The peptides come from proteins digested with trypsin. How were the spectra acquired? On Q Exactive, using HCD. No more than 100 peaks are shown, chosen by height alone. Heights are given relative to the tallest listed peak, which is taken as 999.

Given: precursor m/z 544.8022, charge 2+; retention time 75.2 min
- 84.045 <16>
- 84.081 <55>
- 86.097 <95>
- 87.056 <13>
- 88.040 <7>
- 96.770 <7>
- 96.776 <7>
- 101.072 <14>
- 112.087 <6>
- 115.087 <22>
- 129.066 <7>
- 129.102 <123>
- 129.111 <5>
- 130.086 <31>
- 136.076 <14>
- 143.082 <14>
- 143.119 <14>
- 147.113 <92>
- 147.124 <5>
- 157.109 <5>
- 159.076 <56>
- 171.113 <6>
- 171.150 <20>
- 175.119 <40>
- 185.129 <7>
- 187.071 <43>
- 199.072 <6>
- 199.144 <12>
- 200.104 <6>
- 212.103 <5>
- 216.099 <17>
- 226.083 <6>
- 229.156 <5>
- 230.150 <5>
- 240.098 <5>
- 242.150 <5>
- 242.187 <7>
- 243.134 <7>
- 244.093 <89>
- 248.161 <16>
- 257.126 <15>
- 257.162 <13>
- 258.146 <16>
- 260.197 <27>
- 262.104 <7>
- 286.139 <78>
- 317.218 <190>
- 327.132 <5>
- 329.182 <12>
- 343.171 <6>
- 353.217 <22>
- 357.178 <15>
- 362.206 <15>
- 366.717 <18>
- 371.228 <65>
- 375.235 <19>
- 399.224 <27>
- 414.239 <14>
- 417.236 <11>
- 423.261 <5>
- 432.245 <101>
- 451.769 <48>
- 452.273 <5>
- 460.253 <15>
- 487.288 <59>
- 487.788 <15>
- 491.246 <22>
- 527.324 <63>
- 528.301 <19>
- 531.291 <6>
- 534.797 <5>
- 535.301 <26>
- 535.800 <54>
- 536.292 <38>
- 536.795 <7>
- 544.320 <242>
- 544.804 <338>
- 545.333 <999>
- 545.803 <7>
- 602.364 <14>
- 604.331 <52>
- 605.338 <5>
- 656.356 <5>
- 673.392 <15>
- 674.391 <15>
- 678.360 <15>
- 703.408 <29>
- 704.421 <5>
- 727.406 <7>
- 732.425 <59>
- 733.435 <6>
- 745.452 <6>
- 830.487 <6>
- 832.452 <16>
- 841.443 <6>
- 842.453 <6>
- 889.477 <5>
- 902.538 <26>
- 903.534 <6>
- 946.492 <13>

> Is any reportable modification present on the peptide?
Modifications to report: none.

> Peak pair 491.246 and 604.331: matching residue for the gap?
The two peaks differ by 113.085; this matches leucine or isoleucine (L/I), residue mass 113.084.

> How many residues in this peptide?
10 residues.

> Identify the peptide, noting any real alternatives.
DAGLKLENTK (99%)

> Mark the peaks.
Imm-E-H2O at 84.045 | Imm-K-NH3 at 84.081 | Imm-L/I at 86.097 | Imm-N at 87.056 | a(1) at 88.040 | y(1)-H2O at 129.102 | y(1)-NH3 at 130.086 | y(1) at 147.113 | a(2) at 159.076 | b(2) at 187.071 | a(3) at 216.099 | b(3)-H2O at 226.083 | y(2)-H2O at 230.150 | int(AGL) at 242.150 | b(3) at 244.093 | y(2) at 248.161 | a(4) at 329.182 | int(KLE-H2O) at 353.217 | b(4) at 357.178 | y(3) at 362.206 | y(6)(2+) at 366.717 | int(KLE) at 371.228 | y(7)(2+) at 423.261 | y(8)(2+) at 451.769 | y(8)(2+) 13C at 452.273 | y(9)(2+) at 487.288 | y(9)(2+) 13C at 487.788 | y(4) at 491.246 | prec-H2O(2+) at 535.800 | prec-NH3(2+) at 536.292 | prec-NH3(2+) 13C at 536.795 | prec(2+) at 544.804 | y(5) at 604.331 | y(5) 13C at 605.338 | b(7) at 727.406 | y(6) at 732.425 | b(8) at 841.443 | b(8) 13C at 842.453 | y(8) at 902.538 | y(8) 13C at 903.534

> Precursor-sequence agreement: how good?
Using the theoretical m/z of 544.8009, one obtains an error of +2.3 ppm.

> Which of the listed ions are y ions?
y1, y2, y3, y4, y5, y6, y7, y8 and y9.

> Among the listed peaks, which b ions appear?
b2, b3, b4, b7 and b8.